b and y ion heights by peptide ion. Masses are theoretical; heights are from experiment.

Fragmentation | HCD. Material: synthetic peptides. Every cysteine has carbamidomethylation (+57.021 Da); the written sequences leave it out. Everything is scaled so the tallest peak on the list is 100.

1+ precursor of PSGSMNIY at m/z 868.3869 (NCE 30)
<peaks>
MZ=182.081|INT=6 y(1)
MZ=185.092|INT=16 b(2)
MZ=242.114|INT=16 b(3)
MZ=295.165|INT=7 y(2)
MZ=329.146|INT=56 b(4)
MZ=409.208|INT=3 y(3)
MZ=460.186|INT=29 b(5)
MZ=574.229|INT=100 b(6)
MZ=687.313|INT=76 b(7)
</peaks>

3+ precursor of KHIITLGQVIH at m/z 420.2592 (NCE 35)
<peaks>
MZ=156.077|INT=100 y(1)
MZ=246.668|INT=2 b(4)^2+
MZ=266.161|INT=16 b(2)
MZ=269.161|INT=42 y(2)
MZ=297.192|INT=3 b(5)^2+
MZ=353.734|INT=1 b(6)^2+
MZ=368.229|INT=17 y(3)
MZ=379.245|INT=33 b(3)
MZ=492.329|INT=12 b(4)
MZ=496.288|INT=4 y(4)
MZ=553.309|INT=41 y(5)
MZ=593.377|INT=18 b(5)
MZ=666.393|INT=8 y(6)
MZ=706.461|INT=1 b(6)
MZ=767.441|INT=4 y(7)
MZ=891.541|INT=2 b(8)
</peaks>

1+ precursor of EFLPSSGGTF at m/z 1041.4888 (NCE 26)
<peaks>
MZ=277.118|INT=3 b(2)
MZ=390.202|INT=2 b(3)
MZ=468.209|INT=2 y(5)
MZ=574.287|INT=1 b(5)
MZ=652.294|INT=100 y(7)
MZ=661.319|INT=2 b(6)
MZ=718.341|INT=2 b(7)
MZ=765.378|INT=12 y(8)
MZ=775.362|INT=3 b(8)
MZ=876.410|INT=4 b(9)
</peaks>

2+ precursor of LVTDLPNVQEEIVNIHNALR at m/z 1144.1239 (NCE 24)
<peaks>
MZ=175.119|INT=10 y(1)
MZ=429.234|INT=30 b(4)
MZ=473.283|INT=20 y(4)
MZ=542.318|INT=20 b(5)
MZ=610.342|INT=30 y(5)
MZ=837.469|INT=30 y(7)
MZ=852.483|INT=20 b(8)
MZ=873.468|INT=100 y(15)^2+
MZ=930.010|INT=40 y(16)^2+
MZ=936.537|INT=20 y(8)
MZ=1038.048|INT=20 y(18)^2+
MZ=1049.621|INT=10 y(9)
MZ=1178.664|INT=10 y(10)
MZ=1307.707|INT=10 y(11)
MZ=1435.765|INT=30 y(12)
MZ=1745.929|INT=50 y(15)
</peaks>

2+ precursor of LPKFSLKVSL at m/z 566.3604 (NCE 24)
<peaks>
MZ=132.102|INT=7 y(1)
MZ=211.144|INT=11 b(2)
MZ=219.134|INT=20 y(2)
MZ=318.202|INT=5 y(3)
MZ=339.239|INT=10 b(3)
MZ=407.763|INT=4 b(7)^2+
MZ=446.297|INT=4 y(4)
MZ=457.297|INT=29 b(8)^2+
MZ=461.292|INT=70 y(8)^2+
MZ=486.307|INT=8 b(4)
MZ=500.813|INT=29 b(9)^2+
MZ=509.818|INT=100 y(9)^2+
MZ=559.381|INT=3 y(5)
MZ=573.340|INT=4 b(5)
MZ=646.413|INT=12 y(6)
MZ=686.424|INT=5 b(6)
MZ=793.482|INT=23 y(7)
MZ=814.519|INT=8 b(7)
MZ=913.587|INT=17 b(8)
MZ=921.577|INT=18 y(8)
MZ=1018.630|INT=6 y(9)
</peaks>

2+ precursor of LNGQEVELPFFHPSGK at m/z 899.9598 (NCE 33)
<peaks>
MZ=147.113|INT=4 y(1)
MZ=204.134|INT=10 y(2)
MZ=228.134|INT=18 b(2)
MZ=285.156|INT=20 b(3)
MZ=291.166|INT=11 y(3)
MZ=388.219|INT=82 y(4)
MZ=413.214|INT=4 b(4)
MZ=542.257|INT=6 b(5)
MZ=641.325|INT=3 b(6)
MZ=672.346|INT=13 y(6)
MZ=770.368|INT=6 b(7)
MZ=819.415|INT=5 y(7)
MZ=883.452|INT=3 b(8)
MZ=916.468|INT=100 y(8)
MZ=1029.552|INT=29 y(9)
MZ=1158.594|INT=28 y(10)
MZ=1257.663|INT=22 y(11)
MZ=1386.705|INT=14 y(12)
MZ=1571.785|INT=4 y(14)
</peaks>

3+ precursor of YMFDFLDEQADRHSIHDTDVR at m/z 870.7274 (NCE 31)
<peaks>
MZ=175.119|INT=11 y(1)
MZ=274.187|INT=100 y(2)
MZ=295.111|INT=31 b(2)
MZ=371.678|INT=1 y(6)^2+
MZ=442.180|INT=4 b(3)
MZ=490.262|INT=21 y(4)
MZ=557.206|INT=6 b(4)
MZ=605.289|INT=4 y(5)
MZ=618.316|INT=13 y(10)^2+
MZ=675.829|INT=1 y(11)^2+
MZ=704.275|INT=2 b(5)
MZ=711.348|INT=6 y(12)^2+
MZ=742.348|INT=9 y(6)
MZ=775.377|INT=9 y(13)^2+
MZ=817.359|INT=2 b(6)
MZ=839.898|INT=23 y(14)^2+
MZ=855.432|INT=2 y(7)
MZ=878.375|INT=1 b(14)^2+
MZ=897.412|INT=26 y(15)^2+
MZ=942.464|INT=4 y(8)
MZ=953.954|INT=23 y(16)^2+
MZ=1027.488|INT=27 y(17)^2+
MZ=1079.523|INT=3 y(9)
MZ=1085.001|INT=29 y(18)^2+
MZ=1158.536|INT=55 y(19)^2+
MZ=1168.997|INT=11 b(19)^2+
MZ=1224.056|INT=10 y(20)^2+
</peaks>

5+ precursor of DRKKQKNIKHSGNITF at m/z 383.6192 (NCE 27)
<peaks>
MZ=166.086|INT=56 y(1)
MZ=264.666|INT=2 b(4)^2+
MZ=267.134|INT=3 y(2)
MZ=377.537|INT=12 y(10)^3+
MZ=380.218|INT=12 y(3)
MZ=380.572|INT=1 b(9)^3+
MZ=392.743|INT=6 b(6)^2+
MZ=426.258|INT=1 b(10)^3+
MZ=449.764|INT=2 b(7)^2+
MZ=455.269|INT=2 b(11)^3+
MZ=474.276|INT=13 b(12)^3+
MZ=508.780|INT=3 y(9)^2+
MZ=512.290|INT=100 b(13)^3+
MZ=528.325|INT=3 b(4)
MZ=549.985|INT=18 b(14)^3+
MZ=570.354|INT=4 b(9)^2+
MZ=638.883|INT=2 b(10)^2+
MZ=656.384|INT=1 b(5)
MZ=710.910|INT=2 b(12)^2+
MZ=767.932|INT=12 b(13)^2+
</peaks>

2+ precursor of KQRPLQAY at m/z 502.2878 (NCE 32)
<peaks>
MZ=182.081|INT=96 y(1)
MZ=253.118|INT=52 y(2)
MZ=257.161|INT=5 b(2)
MZ=312.203|INT=22 b(5)^2+
MZ=376.232|INT=68 b(6)^2+
MZ=381.177|INT=5 y(3)
MZ=411.751|INT=75 b(7)^2+
MZ=413.262|INT=37 b(3)
MZ=510.315|INT=3 b(4)
MZ=591.314|INT=12 y(5)
MZ=623.399|INT=37 b(5)
MZ=747.415|INT=46 y(6)
MZ=751.457|INT=73 b(6)
MZ=822.494|INT=31 b(7)
MZ=875.473|INT=100 y(7)
</peaks>

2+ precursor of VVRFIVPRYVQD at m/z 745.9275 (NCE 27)
<peaks>
MZ=199.144|INT=7 b(2)
MZ=262.103|INT=10 y(2)
MZ=355.245|INT=23 b(3)
MZ=361.172|INT=3 y(3)
MZ=484.314|INT=14 b(8)^2+
MZ=502.314|INT=3 b(4)
MZ=565.845|INT=4 b(9)^2+
MZ=615.398|INT=17 b(5)
MZ=646.859|INT=8 y(10)^2+
MZ=679.409|INT=100 b(11)^2+
MZ=696.393|INT=3 y(11)^2+
MZ=714.466|INT=31 b(6)
MZ=777.389|INT=24 y(6)
MZ=876.457|INT=11 y(7)
MZ=989.541|INT=8 y(8)
MZ=1136.610|INT=26 y(9)
</peaks>

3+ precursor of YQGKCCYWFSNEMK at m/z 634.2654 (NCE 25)
<peaks>
MZ=147.113|INT=12 y(1)
MZ=278.153|INT=12 y(2)
MZ=292.129|INT=36 b(2)
MZ=349.151|INT=2 b(3)
MZ=378.173|INT=2 y(6)^2+
MZ=399.157|INT=4 b(6)^2+
MZ=407.196|INT=3 y(3)
MZ=471.213|INT=5 y(7)^2+
MZ=480.689|INT=8 b(7)^2+
MZ=521.239|INT=6 y(4)
MZ=573.728|INT=13 b(8)^2+
MZ=608.271|INT=42 y(5)
MZ=647.263|INT=5 b(9)^2+
MZ=712.775|INT=3 y(10)^2+
MZ=755.339|INT=70 y(6)
MZ=776.823|INT=3 y(11)^2+
MZ=797.307|INT=8 b(6)
MZ=805.333|INT=100 y(12)^2+
MZ=812.321|INT=3 b(12)^2+
MZ=869.363|INT=15 y(13)^2+
MZ=941.419|INT=31 y(7)
MZ=960.370|INT=10 b(7)
MZ=1104.482|INT=6 y(8)
MZ=1146.450|INT=4 b(8)
MZ=1264.513|INT=2 y(9)
MZ=1424.543|INT=4 y(10)
</peaks>

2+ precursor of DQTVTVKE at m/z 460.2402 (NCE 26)
<peaks>
MZ=148.060|INT=17 y(1)
MZ=244.093|INT=80 b(2)
MZ=276.155|INT=48 y(2)
MZ=345.140|INT=18 b(3)
MZ=375.224|INT=15 y(3)
MZ=402.727|INT=2 y(7)^2+
MZ=444.209|INT=3 b(4)
MZ=476.271|INT=53 y(4)
MZ=545.257|INT=3 b(5)
MZ=575.340|INT=37 y(5)
MZ=644.325|INT=1 b(6)
MZ=676.388|INT=100 y(6)
</peaks>